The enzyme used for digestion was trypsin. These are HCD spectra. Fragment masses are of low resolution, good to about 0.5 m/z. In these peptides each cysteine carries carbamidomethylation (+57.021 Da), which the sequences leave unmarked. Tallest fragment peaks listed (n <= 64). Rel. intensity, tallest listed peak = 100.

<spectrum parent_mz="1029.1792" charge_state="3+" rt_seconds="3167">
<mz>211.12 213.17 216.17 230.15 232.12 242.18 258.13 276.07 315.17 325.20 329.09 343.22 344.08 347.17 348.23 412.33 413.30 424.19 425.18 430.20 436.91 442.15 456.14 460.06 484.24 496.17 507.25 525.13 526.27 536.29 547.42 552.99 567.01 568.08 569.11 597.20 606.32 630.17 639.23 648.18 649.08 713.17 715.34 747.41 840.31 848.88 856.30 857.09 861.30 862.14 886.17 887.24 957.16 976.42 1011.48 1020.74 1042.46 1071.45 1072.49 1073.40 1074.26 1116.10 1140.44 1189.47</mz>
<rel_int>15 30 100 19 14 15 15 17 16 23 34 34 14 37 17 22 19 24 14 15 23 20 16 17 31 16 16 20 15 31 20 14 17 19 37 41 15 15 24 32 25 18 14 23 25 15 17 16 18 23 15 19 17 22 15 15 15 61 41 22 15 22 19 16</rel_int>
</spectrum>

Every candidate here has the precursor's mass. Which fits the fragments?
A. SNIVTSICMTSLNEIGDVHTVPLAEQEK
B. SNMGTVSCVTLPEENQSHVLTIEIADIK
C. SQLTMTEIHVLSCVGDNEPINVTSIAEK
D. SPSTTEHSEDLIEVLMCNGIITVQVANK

C - SQLTMTEIHVLSCVGDNEPINVTSIAEK. Counting the matched b and y ions gives 3 for A, 0 for B, 16 for C and 6 for D.

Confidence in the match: almost certain
Marked peaks:
276.07 → y2
347.17 → y3
460.06 → y4
547.42 → y5
648.18 → y6
747.41 → y7
861.30 → y8
1071.45 → y10
536.29 → y10++
715.34 → y13++
216.17 → b2
329.09 → b3
430.20 → b4
1140.44 → b10
258.13 → y2-H2O
1072.49 → y10 isotope